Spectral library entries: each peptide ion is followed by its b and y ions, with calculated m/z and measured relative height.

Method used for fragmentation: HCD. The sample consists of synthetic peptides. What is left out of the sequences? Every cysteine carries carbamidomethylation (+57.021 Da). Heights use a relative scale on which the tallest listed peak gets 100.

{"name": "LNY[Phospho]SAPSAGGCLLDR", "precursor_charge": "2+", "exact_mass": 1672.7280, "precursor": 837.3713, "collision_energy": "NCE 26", "data": [[175.119, 5, "y1"], [228.134, 5, "b2"], [290.146, 2, "y2"], [403.230, 2, "y3"], [471.164, 17, "b3"], [523.258, 4, "y10 2+"], [558.196, 7, "b4"], [629.233, 21, "b5"], [723.808, 2, "y13 2+"], [733.366, 2, "y6"], [780.829, 6, "y14 2+"], [790.388, 11, "y7"], [861.425, 6, "y8"], [884.355, 2, "b8"], [948.457, 2, "y9"], [1045.510, 100, "y10"], [1116.547, 13, "y11"], [1203.579, 13, "y12"], [1446.608, 4, "y13"]]}

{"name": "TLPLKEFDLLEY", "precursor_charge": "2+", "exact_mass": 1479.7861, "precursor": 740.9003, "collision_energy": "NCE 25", "data": [[182.081, 19, "y1"], [215.139, 37, "b2"], [311.124, 19, "y2"], [312.192, 3, "b3"], [424.208, 5, "y3"], [472.758, 3, "b8 2+"], [529.300, 16, "b9 2+"], [585.842, 3, "b10 2+"], [633.834, 100, "y10 2+"], [650.363, 3, "b11 2+"], [682.413, 4, "b6"], [829.482, 2, "b7"], [944.509, 6, "b8"], [1056.525, 4, "y8"], [1057.593, 22, "b9"], [1170.677, 20, "b10"], [1266.662, 37, "y10"], [1299.719, 9, "b11"]]}

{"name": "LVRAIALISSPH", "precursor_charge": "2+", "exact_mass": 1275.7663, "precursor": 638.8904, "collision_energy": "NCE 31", "data": [[156.077, 36, "y1"], [253.130, 100, "y2"], [340.162, 12, "y3"], [369.261, 8, "b3"], [425.797, 6, "b8 2+"], [427.194, 15, "y4"], [469.313, 3, "b9 2+"], [540.278, 6, "y5"], [553.382, 5, "b5"], [624.419, 8, "b6"], [653.362, 3, "y6"], [724.399, 3, "y7"], [737.503, 31, "b7"], [850.587, 24, "b8"], [937.619, 15, "b9"], [1024.651, 74, "b10"], [1121.704, 3, "b11"]]}

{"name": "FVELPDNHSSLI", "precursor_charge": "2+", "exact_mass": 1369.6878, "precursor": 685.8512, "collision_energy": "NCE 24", "data": [[132.102, 2, "y1"], [245.186, 3, "y2"], [247.144, 38, "b2"], [376.187, 53, "b3"], [441.719, 8, "y8 2+"], [489.271, 22, "b4"], [498.261, 2, "y9 2+"], [556.309, 2, "y5"], [562.783, 5, "y10 2+"], [563.762, 4, "b10 2+"], [612.317, 2, "y11 2+"], [620.304, 8, "b11 2+"], [670.352, 3, "y6"], [785.379, 3, "y7"], [882.432, 100, "y8"], [995.516, 23, "y9"], [1124.558, 41, "y10"], [1126.516, 4, "b10"], [1223.627, 2, "y11"], [1239.600, 3, "b11"]]}

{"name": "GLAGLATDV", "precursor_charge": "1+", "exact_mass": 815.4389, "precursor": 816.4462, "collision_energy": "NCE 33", "data": [[118.086, 3, "y1"], [171.113, 36, "b2"], [233.113, 30, "y2"], [242.150, 74, "b3"], [299.171, 100, "b4"], [334.161, 17, "y3"], [405.198, 7, "y4"], [412.255, 31, "b5"], [483.293, 12, "b6"], [518.282, 2, "y5"], [575.304, 1, "y6"], [584.340, 4, "b7"], [646.341, 2, "y7"], [699.367, 3, "b8"]]}

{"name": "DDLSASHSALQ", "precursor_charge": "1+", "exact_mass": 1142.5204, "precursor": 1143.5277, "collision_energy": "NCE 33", "data": [[147.076, 10, "y1"], [231.061, 6, "b2"], [260.160, 9, "y2"], [344.145, 13, "b3"], [418.230, 5, "y4"], [431.177, 12, "b4"], [502.214, 8, "b5"], [555.289, 63, "y5"], [589.246, 22, "b6"], [642.321, 33, "y6"], [713.358, 10, "y7"], [726.305, 51, "b7"], [800.390, 16, "y8"], [813.337, 100, "b8"], [884.374, 89, "b9"], [913.474, 11, "y9"], [997.458, 54, "b10"], [1028.501, 5, "y10"]]}

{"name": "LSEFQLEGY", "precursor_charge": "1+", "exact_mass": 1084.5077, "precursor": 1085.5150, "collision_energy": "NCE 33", "data": [[182.081, 20, "y1"], [201.123, 41, "b2"], [239.103, 24, "y2"], [330.166, 100, "b3"], [368.145, 12, "y3"], [477.234, 73, "b4"], [481.229, 14, "y4"], [605.293, 92, "b5"], [609.288, 9, "y5"], [718.377, 29, "b6"], [756.356, 3, "y6"], [847.420, 8, "b7"], [904.441, 3, "b8"]]}

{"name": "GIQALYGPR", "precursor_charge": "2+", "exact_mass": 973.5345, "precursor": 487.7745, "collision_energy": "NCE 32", "data": [[171.113, 28, "b2"], [175.119, 40, "y1"], [246.632, 2, "y4 2+"], [272.172, 14, "y2"], [299.171, 29, "b3"], [303.174, 4, "y5 2+"], [329.193, 56, "y3"], [370.208, 20, "b4"], [483.293, 3, "b5"], [492.257, 76, "y4"], [605.341, 58, "y5"], [676.378, 100, "y6"], [804.436, 79, "y7"]]}